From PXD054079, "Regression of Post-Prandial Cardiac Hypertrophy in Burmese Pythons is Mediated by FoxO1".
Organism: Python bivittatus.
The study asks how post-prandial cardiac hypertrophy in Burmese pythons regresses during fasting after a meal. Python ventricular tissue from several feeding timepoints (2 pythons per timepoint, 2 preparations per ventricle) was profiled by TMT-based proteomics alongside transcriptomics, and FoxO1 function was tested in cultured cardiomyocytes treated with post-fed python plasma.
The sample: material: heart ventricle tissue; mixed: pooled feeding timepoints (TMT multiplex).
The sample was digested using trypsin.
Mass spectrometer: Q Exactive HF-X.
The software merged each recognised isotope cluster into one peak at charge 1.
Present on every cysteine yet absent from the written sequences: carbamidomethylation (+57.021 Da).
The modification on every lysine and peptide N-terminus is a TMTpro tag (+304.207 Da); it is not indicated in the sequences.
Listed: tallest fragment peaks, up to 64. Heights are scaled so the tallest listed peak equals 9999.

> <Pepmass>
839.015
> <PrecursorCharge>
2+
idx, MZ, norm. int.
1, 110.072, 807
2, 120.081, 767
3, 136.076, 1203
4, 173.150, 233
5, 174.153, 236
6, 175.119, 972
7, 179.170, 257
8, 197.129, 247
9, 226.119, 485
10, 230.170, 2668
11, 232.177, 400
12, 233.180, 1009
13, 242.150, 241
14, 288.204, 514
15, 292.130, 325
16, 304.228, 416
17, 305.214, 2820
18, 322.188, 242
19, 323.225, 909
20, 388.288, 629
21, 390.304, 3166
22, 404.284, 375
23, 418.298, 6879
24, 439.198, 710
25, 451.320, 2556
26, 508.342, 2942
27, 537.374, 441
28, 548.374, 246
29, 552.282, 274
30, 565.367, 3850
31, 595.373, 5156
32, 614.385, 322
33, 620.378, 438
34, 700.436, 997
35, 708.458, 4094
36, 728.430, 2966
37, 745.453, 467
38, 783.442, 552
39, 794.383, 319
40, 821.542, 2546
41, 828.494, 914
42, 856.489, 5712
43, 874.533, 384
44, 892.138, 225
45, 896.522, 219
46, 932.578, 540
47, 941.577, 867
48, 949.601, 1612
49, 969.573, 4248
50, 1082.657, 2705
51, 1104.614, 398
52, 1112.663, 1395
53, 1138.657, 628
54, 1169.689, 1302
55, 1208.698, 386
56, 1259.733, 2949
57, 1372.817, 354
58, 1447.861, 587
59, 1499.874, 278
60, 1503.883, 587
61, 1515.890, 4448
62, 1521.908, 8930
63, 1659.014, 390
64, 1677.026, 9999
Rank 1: IFYQILSGK (prob. 0.99)
Modified residues: only the fixed ones
Formula: C68[13C]14H131N13[15N]4O19
Monoisotopic mass: 1676.0158 Da
Intensity explained: 71%
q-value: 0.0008
Protein's organism: Python bivittatus
Precursor neutral mass: 1676.015 Da
Order not shown by the fragments: none
Peak annotations:
immonium F	120.081
immonium Y	136.076
int QI	242.150
int YQ	292.130
intact tag	305.214
a1	390.304
b1	418.298
int FYQ	439.198
y1	451.320
y2	508.342
a2	537.374
int FYQI	552.282
b2	565.367
y3	595.373
a3	700.436
y4	708.458
b3	728.430
y5	821.542
a4	828.494
b4	856.489
y6-NH3	932.578
a5	941.577
y6	949.601
b5	969.573
b6	1082.657
y7	1112.663
b7	1169.689
b8-H2O	1208.698
y8	1259.733
prec	1677.026